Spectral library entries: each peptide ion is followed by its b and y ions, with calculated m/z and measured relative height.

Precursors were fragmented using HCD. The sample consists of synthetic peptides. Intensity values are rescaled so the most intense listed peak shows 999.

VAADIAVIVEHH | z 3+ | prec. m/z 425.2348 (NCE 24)
156.077 207 y1
171.113 477 b2
242.150 39 b3
261.127 100 y4(2+)
293.136 181 y2
317.669 237 y5(2+)
357.177 131 b4
367.203 96 y6(2+)
402.722 93 y7(2+)
422.178 297 y3
459.264 151 y8(2+)
470.261 356 b5
516.777 146 y9(2+)
521.247 919 y4
541.298 559 b6
552.296 732 y10(2+)
587.814 653 y11(2+)
634.331 999 y5
640.366 176 b7
733.399 465 y6
753.451 33 b8
804.436 424 y7
917.520 35 y8
1032.547 30 y9

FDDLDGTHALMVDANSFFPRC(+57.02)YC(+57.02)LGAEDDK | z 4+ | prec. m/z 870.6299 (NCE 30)
147.113 477 y1
262.140 906 y2
263.103 894 b2
377.167 321 y3
378.130 999 b3
486.707 188 b9(2+)
506.209 211 y4
577.246 181 y5
634.268 398 y6
742.319 509 y12(2+)
747.352 130 y7
815.853 322 y13(2+)
889.387 256 y14(2+)
932.903 226 y15(2+)
958.760 166 y25(3+)
989.925 310 y16(2+)
1073.139 186 y28(3+)
1082.957 385 y18(2+)
1085.490 515 b10
1198.011 353 y20(2+)
1216.530 295 b11
1254.553 414 y21(2+)
1290.072 190 y22(2+)
1483.630 203 y12

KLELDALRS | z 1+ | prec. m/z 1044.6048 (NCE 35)
242.186 21 b2
262.151 60 y2
371.229 50 b3
375.235 57 y3
446.272 999 y4
484.313 79 b4
561.299 66 y5
599.340 106 b5
670.377 111 b6
674.383 264 y6
783.461 108 b7
803.426 27 y7
916.510 25 y8
939.562 197 b8

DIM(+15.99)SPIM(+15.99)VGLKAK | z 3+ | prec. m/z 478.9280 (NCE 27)
147.113 56 y1
218.150 79 y2
229.118 260 b2
258.679 10 y5(2+)
308.213 11 y6(2+)
346.245 51 y3
376.154 157 b3
381.731 42 y7(2+)
438.273 48 y8(2+)
459.329 29 y4
463.186 34 b4
486.799 526 y9(2+)
516.350 235 y5
530.315 931 y10(2+)
560.238 29 b5
603.833 999 y11(2+)
609.317 24 b11(2+)
615.419 221 y6
673.323 62 b6
762.454 164 y7
820.358 19 b7
875.538 44 y8
972.591 188 y9
1059.623 9 y10